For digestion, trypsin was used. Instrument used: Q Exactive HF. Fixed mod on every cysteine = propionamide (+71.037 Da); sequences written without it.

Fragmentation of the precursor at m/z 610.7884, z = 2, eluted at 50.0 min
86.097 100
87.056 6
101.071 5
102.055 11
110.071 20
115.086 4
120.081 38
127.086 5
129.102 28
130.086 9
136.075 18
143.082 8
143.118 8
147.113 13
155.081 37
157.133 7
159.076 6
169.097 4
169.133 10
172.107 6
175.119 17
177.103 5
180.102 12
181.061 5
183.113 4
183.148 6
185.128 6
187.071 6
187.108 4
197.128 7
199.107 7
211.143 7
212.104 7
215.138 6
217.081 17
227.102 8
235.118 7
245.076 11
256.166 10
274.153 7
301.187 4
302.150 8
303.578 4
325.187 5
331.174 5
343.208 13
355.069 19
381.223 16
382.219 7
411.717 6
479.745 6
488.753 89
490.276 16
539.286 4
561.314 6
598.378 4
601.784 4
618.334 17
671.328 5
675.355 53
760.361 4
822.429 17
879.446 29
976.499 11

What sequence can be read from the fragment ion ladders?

The precursor, m/z 610.7884 with charge state 2+, has neutral mass 1219.562 Da.

Beginning at water plus a proton (19.018), read the y ions from the C-terminus:
y1 175.119: +156.101 = R
y3 343.208: +168.089 = tentatively A + P, order unknown
y4 490.276: +147.068 = F
y5 561.314: +71.038 = A
y6 618.334: +57.020 = G
y7 675.355: +57.021 = G
y8 822.429: +147.074 = F
y9 879.446: +57.017 = G
y10 976.499: +97.053 = P
From the last y ion up to MH+: 244.07 = tentatively D + E, or M(+15.99) + P, order unknown

What the steps support is {244.07}PGFGGAF{168.089}R; they leave the rest open.

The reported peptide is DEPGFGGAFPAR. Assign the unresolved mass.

244.07 = DE (calculated 244.070)
168.089 = PA (calculated 168.090)
Calculated mass 1219.562 Da; observed 1219.562 Da.

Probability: 99%
Explained peaks: 488.753 -> y10^2 | 675.355 -> y7 | 120.081 -> F immonium | 155.081 -> internal-PG | 879.446 -> y9 | 618.334 -> y6 | 217.081 -> a2 | 822.429 -> y8 | 175.119 -> y1 | 490.276 -> y4 | 343.208 -> y3 | 245.076 -> b2 | 102.055 -> E immonium | 976.499 -> y10 | 227.102 -> internal-EP | 302.150 -> internal-PGF | 199.107 -> internal-EP-CO | 411.717 -> y8^2 | 561.314 -> y5 | 127.086 -> internal-PG-CO | 601.784 -> parent-H2O^2 | 169.097 -> internal-PA